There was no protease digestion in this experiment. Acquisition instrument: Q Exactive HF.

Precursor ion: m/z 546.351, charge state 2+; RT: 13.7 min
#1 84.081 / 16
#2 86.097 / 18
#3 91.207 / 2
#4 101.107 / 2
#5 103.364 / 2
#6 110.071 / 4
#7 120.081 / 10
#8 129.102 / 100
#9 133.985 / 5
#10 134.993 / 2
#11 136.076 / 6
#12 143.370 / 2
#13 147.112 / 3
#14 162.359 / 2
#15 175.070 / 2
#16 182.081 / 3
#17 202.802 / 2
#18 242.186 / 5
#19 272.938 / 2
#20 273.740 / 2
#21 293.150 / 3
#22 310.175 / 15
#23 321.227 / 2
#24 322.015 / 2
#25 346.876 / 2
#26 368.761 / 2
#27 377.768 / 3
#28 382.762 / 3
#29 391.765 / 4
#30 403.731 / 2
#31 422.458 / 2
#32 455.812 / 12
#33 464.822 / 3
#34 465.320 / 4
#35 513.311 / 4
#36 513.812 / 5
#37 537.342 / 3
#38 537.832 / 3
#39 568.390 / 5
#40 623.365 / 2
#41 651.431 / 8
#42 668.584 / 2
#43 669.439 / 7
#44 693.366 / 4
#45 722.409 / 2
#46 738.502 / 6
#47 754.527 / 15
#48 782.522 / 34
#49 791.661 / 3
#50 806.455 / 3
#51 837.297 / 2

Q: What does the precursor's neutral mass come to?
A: 1090.687 Da, which is the difference m/z − 1.00728 multiplied by 2.

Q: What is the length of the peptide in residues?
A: It has 9 residues.

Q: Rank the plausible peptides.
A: KRGILTLKY
Match confidence: highly likely, 95%

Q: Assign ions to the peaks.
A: 782.522 = b7 | 86.097 = immonium L/I | 84.081 = immonium K-NH3 | 754.527 = a7 | 310.175 = y2 | 455.812 = b8²⁺ | 651.431 = b6-H2O | 669.439 = b6 | 136.076 = immonium Y | 568.390 = b5 | 391.765 = b7²⁺ | 293.150 = y2-NH3 | 182.081 = y1 | 537.832 = precursor-NH3²⁺ | 537.342 = precursor-H2O²⁺ | 382.762 = b7-H2O²⁺ | 101.107 = a1

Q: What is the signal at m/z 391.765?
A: For m/z 391.765, the assignment is b7²⁺: the first 7 residues (KRGILTL), charge 2+.